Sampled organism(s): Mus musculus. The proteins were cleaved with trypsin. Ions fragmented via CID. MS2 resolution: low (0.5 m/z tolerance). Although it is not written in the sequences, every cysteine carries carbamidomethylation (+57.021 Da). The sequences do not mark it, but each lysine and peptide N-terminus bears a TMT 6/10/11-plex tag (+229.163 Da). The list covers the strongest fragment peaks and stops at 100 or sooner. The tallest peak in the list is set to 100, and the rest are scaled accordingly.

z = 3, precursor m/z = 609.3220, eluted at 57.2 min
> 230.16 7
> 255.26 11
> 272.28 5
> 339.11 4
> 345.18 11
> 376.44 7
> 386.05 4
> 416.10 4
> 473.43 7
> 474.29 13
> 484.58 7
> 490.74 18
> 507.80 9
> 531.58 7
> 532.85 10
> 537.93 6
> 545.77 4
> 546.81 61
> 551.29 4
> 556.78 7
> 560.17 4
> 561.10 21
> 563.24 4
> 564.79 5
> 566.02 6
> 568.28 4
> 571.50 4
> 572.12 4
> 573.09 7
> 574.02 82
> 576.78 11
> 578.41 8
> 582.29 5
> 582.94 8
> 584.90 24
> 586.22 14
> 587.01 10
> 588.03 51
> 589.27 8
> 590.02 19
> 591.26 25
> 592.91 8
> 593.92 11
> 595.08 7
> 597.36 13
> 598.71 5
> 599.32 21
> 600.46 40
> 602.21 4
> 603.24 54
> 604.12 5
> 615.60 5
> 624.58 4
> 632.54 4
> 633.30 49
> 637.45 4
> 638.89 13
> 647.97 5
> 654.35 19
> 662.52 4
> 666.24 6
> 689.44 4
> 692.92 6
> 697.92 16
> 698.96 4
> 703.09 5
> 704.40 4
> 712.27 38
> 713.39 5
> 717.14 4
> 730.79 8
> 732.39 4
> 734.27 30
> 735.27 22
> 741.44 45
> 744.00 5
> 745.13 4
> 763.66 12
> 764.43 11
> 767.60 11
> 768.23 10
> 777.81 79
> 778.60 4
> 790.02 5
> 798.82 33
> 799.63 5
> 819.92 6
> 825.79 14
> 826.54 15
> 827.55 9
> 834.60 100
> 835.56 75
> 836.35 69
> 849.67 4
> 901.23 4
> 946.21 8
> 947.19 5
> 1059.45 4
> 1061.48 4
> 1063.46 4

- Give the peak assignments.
  734.27 [y6] | 590.02 [y8 2+ +SK] | 633.30 [y9 2+ +S] | 697.92 [y10 2+ +E] | 741.44 [y11 2+ +S] | 345.18 [b1 +D] | 561.10 [b3 +SE] | 638.89 [b8 2+] | 712.27 [b9 2+ +F] | 777.81 [b10 2+ +M] | 826.54 [b11 2+ +P] | 586.22 [b7-H2O 2+] | 546.81 [b6 2+ or y7 2+] | 603.24 [parent-H2O 3+]

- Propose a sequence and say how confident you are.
  DSESSKPSFMPR, high